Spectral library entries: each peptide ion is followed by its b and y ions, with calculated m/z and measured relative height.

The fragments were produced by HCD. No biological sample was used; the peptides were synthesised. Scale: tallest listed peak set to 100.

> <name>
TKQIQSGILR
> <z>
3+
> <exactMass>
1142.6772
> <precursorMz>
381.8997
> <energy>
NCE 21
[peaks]
144.6051 = 1 (y2^2+);
175.1190 = 7 (y1);
179.6079 = 1 (b3^2+);
201.1472 = 2 (y3^2+);
229.6579 = 2 (y4^2+);
230.1499 = 8 (b2);
236.1499 = 1 (b4^2+);
273.1739 = 6 (y5^2+);
288.2030 = 29 (y2);
300.1792 = 12 (b5^2+);
337.2032 = 3 (y6^2+);
343.6952 = 3 (b6^2+);
358.2085 = 15 (b3);
372.2060 = 1 (b7^2+);
393.7452 = 1 (y7^2+);
401.2871 = 13 (y3);
457.7745 = 1 (y8^2+);
458.3085 = 37 (y4);
471.2926 = 17 (b4);
521.8220 = 12 (y9^2+);
545.3406 = 100 (y5);
599.3511 = 3 (b5);
673.3992 = 5 (y6);
686.3832 = 1 (b6);
743.4046 = 2 (b7);
786.4832 = 1 (y7);
856.4887 = 1 (b8);
914.5418 = 1 (y8)

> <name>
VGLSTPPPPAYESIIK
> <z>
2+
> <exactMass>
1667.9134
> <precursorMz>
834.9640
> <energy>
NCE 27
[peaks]
147.1128 = 2 (y1);
157.0972 = 1 (b2);
260.1969 = 1 (y2);
270.1812 = 7 (b3);
357.2133 = 1 (b4);
458.2609 = 6 (b5);
460.3130 = 1 (y4);
509.2844 = 10 (y9^2+);
555.3137 = 2 (b6);
557.8108 = 10 (y10^2+);
589.3555 = 1 (y5);
606.3372 = 97 (y11^2+);
652.3665 = 1 (b7);
656.8610 = 5 (y12^2+);
920.5088 = 3 (y8);
1017.5615 = 13 (y9);
1114.6143 = 34 (y10);
1211.6670 = 100 (y11);
1312.7147 = 6 (y12);
1399.7467 = 3 (y13)

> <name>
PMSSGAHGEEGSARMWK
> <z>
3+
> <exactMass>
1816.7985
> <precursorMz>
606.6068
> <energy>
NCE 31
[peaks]
147.1128 = 8 (y1);
229.1005 = 15 (b2);
427.6767 = 3 (b9^2+);
575.7691 = 4 (y10^2+);
644.2986 = 17 (y11^2+);
708.3279 = 9 (y13^2+);
751.8439 = 14 (y14^2+);
795.3599 = 100 (y15^2+);
835.4243 = 4 (y7);
836.3538 = 3 (b16^2+);
860.8801 = 56 (y16^2+);
1150.5310 = 15 (y10)

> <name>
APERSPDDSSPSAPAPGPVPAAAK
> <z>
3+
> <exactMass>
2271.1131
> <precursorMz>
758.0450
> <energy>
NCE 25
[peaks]
147.1128 = 1 (y1);
169.0972 = 14 (b2);
218.1499 = 2 (y2);
289.1870 = 2 (y3);
327.2027 = 2 (y7^2+);
404.2398 = 84 (y9^2+);
439.7584 = 3 (y10^2+);
457.2769 = 15 (y5);
488.2847 = 57 (y11^2+);
521.7255 = 5 (b10^2+);
523.8033 = 11 (y12^2+);
541.2729 = 4 (b5);
570.2518 = 3 (b11^2+);
613.7678 = 15 (b12^2+);
615.8457 = 27 (y14^2+);
649.2864 = 41 (b13^2+);
653.3981 = 8 (y7);
659.3617 = 2 (y15^2+);
697.8127 = 17 (b14^2+);
710.4196 = 7 (y8);
733.3313 = 34 (b15^2+);
753.3526 = 4 (b7);
807.4723 = 100 (y9);
810.3685 = 2 (b17^2+);
868.3795 = 6 (b8);
878.5094 = 9 (y10);
908.4290 = 4 (b19^2+);
955.4116 = 3 (b9);
975.5622 = 89 (y11);
1042.4436 = 32 (b10);
1046.5994 = 3 (y12);
1133.6313 = 4 (y13);
1226.5284 = 6 (b12);
1230.6841 = 3 (y14);
1297.5656 = 37 (b13);
1465.6554 = 8 (b15)

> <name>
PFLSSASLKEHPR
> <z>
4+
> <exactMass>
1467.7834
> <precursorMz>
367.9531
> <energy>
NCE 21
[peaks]
136.5895 = 8 (y2^2+);
175.1190 = 4 (y1);
245.1284 = 19 (b2);
260.4889 = 2 (y6^3+);
269.6403 = 2 (y4^2+);
272.1717 = 22 (y2);
289.4996 = 20 (y7^3+);
313.1786 = 12 (y8^3+);
333.6877 = 25 (y5^2+);
342.1893 = 4 (y9^3+);
358.2125 = 14 (b3);
371.2000 = 2 (y10^3+);
390.2298 = 22 (y6^2+);
399.8803 = 6 (b11^3+);
408.8947 = 13 (y11^3+);
409.2306 = 12 (y3);
433.7458 = 100 (y7^2+);
445.2445 = 8 (b4);
457.9175 = 8 (y12^3+);
469.2643 = 41 (y8^2+);
512.7803 = 26 (y9^2+);
532.2766 = 14 (b5);
538.2732 = 17 (y4);
556.2964 = 59 (y10^2+);
603.3137 = 3 (b6);
612.8384 = 11 (y11^2+);
666.3682 = 12 (y5);
690.3457 = 2 (b7);
779.4523 = 2 (y6)

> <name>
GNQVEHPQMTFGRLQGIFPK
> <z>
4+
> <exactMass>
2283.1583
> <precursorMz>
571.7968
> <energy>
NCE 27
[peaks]
147.1128 = 17 (y1);
172.0717 = 35 (b2);
244.1656 = 27 (y2);
300.1302 = 14 (b3);
391.2340 = 8 (y3);
445.7094 = 7 (b8^2+);
508.3060 = 12 (y9^2+);
540.6291 = 41 (y14^3+);
581.8402 = 29 (y10^2+);
586.3154 = 46 (y15^3+);
629.3296 = 97 (y16^3+);
632.3641 = 32 (y11^2+);
662.3524 = 100 (y17^3+);
697.8843 = 13 (y12^2+);
705.0386 = 60 (y18^3+);
810.4399 = 63 (y14^2+)

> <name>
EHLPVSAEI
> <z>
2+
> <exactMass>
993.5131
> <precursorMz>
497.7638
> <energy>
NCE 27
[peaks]
132.1019 = 100 (y1);
261.1445 = 11 (y2);
267.1088 = 26 (b2);
332.1767 = 6 (b6^2+);
332.1816 = 6 (y3);
367.6952 = 6 (b7^2+);
380.1928 = 83 (b3);
419.2137 = 3 (y4);
432.2165 = 5 (b8^2+);
477.2456 = 2 (b4);
576.3140 = 29 (b5);
615.3348 = 3 (y6);
663.3461 = 21 (b6);
734.3832 = 65 (b7);
863.4258 = 93 (b8)

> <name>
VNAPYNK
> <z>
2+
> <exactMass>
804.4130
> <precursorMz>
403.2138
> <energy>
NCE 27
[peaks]
147.1128 = 40 (y1);
214.1186 = 85 (b2);
285.1557 = 17 (b3);
353.6796 = 30 (y6^2+);
521.2719 = 82 (y4);
592.3090 = 57 (y5);
706.3519 = 100 (y6)